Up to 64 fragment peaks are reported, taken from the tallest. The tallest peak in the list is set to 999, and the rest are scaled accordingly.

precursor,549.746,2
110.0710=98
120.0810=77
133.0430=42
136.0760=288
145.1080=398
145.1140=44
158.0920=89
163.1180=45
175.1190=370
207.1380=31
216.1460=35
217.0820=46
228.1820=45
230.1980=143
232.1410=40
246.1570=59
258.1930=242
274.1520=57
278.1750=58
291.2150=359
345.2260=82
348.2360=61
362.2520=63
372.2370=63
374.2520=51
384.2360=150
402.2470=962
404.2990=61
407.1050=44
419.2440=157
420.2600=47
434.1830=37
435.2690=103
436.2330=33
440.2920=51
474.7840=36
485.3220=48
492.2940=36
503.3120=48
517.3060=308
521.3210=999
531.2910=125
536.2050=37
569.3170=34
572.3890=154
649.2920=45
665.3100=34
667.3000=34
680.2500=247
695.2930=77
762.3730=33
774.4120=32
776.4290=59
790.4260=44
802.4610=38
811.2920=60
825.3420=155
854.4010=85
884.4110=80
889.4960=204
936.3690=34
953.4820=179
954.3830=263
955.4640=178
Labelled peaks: 175.12 (y1), 419.24 (y3), 665.31 (y5), 825.34 (y6), 274.15 (b1), 434.18 (b2), 680.25 (b4), 811.29 (b5), 158.09 (y1-NH3), 246.16 (a1), 133.04 (C(cam) immonium), 145.11 (intact tag)
Potential peptides:
1) (itraq4)-EC(cam)MDMLR: confident
Modified residues: an iTRAQ 4-plex tag on the N-terminus and carbamidomethylation on C2 | Explained intensity: 21% | Cleavages seen: 5 of 6 | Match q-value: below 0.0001 | Source protein: Glutaminase kidney isoform, mitochondrial (Gls, D3Z7P3) | Location: 182-188 | Protein's organism: Mus musculus | Order not shown by the fragments: M3-D4

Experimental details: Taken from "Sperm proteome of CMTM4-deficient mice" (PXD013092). Sample source (organism): Mus musculus. Recorded for this sample: material: sperm; itraq mix: Cmtm4 knockout and wild type. Protease for the digest: trypsin. The peptides were measured on Q Exactive.